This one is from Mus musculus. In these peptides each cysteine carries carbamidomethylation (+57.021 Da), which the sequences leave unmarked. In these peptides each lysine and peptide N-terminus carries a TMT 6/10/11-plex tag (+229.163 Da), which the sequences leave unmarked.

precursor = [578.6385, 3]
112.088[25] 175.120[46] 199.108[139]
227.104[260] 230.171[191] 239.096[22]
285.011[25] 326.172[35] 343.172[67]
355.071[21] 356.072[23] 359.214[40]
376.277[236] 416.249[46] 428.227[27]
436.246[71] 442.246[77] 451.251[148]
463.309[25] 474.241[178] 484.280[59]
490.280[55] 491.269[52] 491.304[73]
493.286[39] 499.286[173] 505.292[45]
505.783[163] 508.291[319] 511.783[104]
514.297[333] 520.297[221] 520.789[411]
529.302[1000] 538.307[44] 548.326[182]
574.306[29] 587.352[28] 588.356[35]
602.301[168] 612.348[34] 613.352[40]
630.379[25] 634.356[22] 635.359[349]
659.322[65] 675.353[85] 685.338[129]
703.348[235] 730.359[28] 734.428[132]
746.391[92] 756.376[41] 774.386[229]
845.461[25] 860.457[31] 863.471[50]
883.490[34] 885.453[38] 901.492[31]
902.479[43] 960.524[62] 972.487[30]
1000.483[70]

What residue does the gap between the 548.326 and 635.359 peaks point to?
Subtraction gives 87.033, which matches the residue mass of serine (S) (87.032).

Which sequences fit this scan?
EN(+0.98)QTAPQ(+0.98)VSGDK (confidence 98%)

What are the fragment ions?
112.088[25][none] 175.120[46][none] 199.108[139][none]
227.104[260][none] 230.171[191][intact tag] 239.096[22][none]
285.011[25][none] 326.172[35][internal PQ(+0.98)V] 343.172[67][none]
355.071[21][none] 356.072[23][none] 359.214[40][b1]
376.277[236][y1] 416.249[46][none] 428.227[27][none]
436.246[71][none] 442.246[77][none] 451.251[148][none]
463.309[25][none] 474.241[178][b2] 484.280[59][none]
490.280[55][none] 491.269[52][none] 491.304[73][y2]
493.286[39][none] 499.286[173][none] 505.292[45][none]
505.783[163][none] 508.291[319][none] 511.783[104][none]
514.297[333][none] 520.297[221][none] 520.789[411][none]
529.302[1000][none] 538.307[44][none] 548.326[182][y3]
574.306[29][a3] 587.352[28][none] 588.356[35][none]
602.301[168][b3] 612.348[34][none] 613.352[40][none]
630.379[25][none] 634.356[22][none] 635.359[349][y4]
659.322[65][none] 675.353[85][a4] 685.338[129][b4-H2O]
703.348[235][b4] 730.359[28][none] 734.428[132][y5]
746.391[92][a5] 756.376[41][b5-H2O] 774.386[229][b5]
845.461[25][y6-H2O] 860.457[31][none] 863.471[50][y6]
883.490[34][none] 885.453[38][none] 901.492[31][none]
902.479[43][none] 960.524[62][y7] 972.487[30][a7]
1000.483[70][b7]

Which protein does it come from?
Protein GPR108 (Gpr108, Q91WD0), residues 181 to 192.

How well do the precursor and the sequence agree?
Theory gives m/z 578.6368; the error is then +3.0 ppm.